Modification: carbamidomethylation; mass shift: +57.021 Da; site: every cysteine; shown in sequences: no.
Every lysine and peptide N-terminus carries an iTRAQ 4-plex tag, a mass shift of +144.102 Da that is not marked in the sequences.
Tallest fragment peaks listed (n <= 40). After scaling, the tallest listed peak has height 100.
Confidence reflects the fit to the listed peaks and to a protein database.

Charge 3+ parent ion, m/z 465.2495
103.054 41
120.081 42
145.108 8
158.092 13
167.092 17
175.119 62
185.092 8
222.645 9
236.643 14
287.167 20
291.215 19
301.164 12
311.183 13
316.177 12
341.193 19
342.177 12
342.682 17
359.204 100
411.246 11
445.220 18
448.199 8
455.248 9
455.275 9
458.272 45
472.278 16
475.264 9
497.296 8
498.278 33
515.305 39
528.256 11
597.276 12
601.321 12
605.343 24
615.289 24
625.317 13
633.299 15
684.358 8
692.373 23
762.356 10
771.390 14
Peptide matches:
  RGNETSFVPSR, 0.98
Elemental formula: C56[13C]3H96N19[15N]O19 | Precursor mass error: +2.5 ppm | Share of listed intensity explained: 57% | Backbone bonds with an ion: 7 of 10 | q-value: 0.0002 | Source protein: Myosin-11 (MYH11, P35749) | Location: 1930-1940 | Residues the ladder does not order: R1-N3, P9-S10
Marked peaks: F immonium 120.081, tag ion 145.108, y1-NH3 158.092, y1 175.119, PS internal 185.092, b3++ 236.643, b4++ 301.164, y3-H2O 341.193, y3-NH3 342.177, b5-H2O++ 342.682, y3 359.204, b3-NH3 455.248, y4 458.272, b3 472.278, b4 601.321, y5 605.343, b5-H2O 684.358, y6 692.373, b6-H2O 771.390

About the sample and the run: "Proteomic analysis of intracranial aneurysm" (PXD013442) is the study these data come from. Origin (species): Homo sapiens. Experimental condition: material: brain vessel tissue; groups in itraq mix: control and three intracranial aneurysm subgroups (pooled). Digestion protease: trypsin. Note that the data were acquired on LTQ Orbitrap with HCD fragmentation.